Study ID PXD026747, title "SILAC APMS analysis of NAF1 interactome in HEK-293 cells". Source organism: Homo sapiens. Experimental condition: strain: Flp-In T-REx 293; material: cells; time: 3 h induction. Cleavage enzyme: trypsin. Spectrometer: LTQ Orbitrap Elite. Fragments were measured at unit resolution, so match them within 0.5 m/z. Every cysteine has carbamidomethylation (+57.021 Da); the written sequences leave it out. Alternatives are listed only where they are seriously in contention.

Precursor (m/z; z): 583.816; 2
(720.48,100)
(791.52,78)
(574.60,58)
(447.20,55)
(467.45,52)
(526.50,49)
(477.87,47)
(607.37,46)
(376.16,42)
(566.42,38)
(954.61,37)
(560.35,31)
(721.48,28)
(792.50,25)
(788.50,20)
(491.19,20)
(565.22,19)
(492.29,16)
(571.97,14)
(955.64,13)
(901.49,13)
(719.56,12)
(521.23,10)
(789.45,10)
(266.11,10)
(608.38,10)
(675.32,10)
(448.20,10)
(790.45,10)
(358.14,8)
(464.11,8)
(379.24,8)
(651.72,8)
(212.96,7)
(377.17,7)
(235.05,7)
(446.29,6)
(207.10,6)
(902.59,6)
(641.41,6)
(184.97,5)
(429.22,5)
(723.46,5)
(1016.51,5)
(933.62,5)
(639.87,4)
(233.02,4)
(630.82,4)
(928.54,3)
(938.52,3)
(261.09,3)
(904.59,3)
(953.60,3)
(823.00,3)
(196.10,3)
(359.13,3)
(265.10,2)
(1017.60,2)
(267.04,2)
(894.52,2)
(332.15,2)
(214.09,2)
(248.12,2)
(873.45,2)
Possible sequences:
  DPYALDLIDK(+4.03) - 99%
PTMs: a SILAC label on K10; Formula: C53H79[2H]4N11O18; Explained intensity: 72%; Cleavages seen: 9 of 9; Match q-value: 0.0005; Protein: Cyclin-dependent kinase 9 (CDK9, P50750); Taxon: Homo sapiens
Peak labels: 196.10 = b2-NH3+, 212.96 = b2+, 248.12 = y2-H2O+, 266.11 = y2+, 358.14 = b3-H2O+, 376.16 = b3+, 377.17 = b3+ M+1, 379.24 = y3+, 429.22 = b4-H2O+, 447.20 = b4+, 448.20 = b4+ M+1, 477.87 = y8++, 526.50 = y9++, 560.35 = b5+, 574.60 = precursor-H2O++, 607.37 = y5+, 608.38 = y5+ M+1, 675.32 = b6+, 720.48 = y6+, 721.48 = y6+ M+1, 788.50 = b7+, 789.45 = b7+ M+1, 791.52 = y7+, 792.50 = y7+ M+1, 873.45 = a8+, 901.49 = b8+, 902.59 = b8+ M+1, 954.61 = y8+, 955.64 = y8+ M+1, 1016.51 = b9+, 1017.60 = b9+ M+1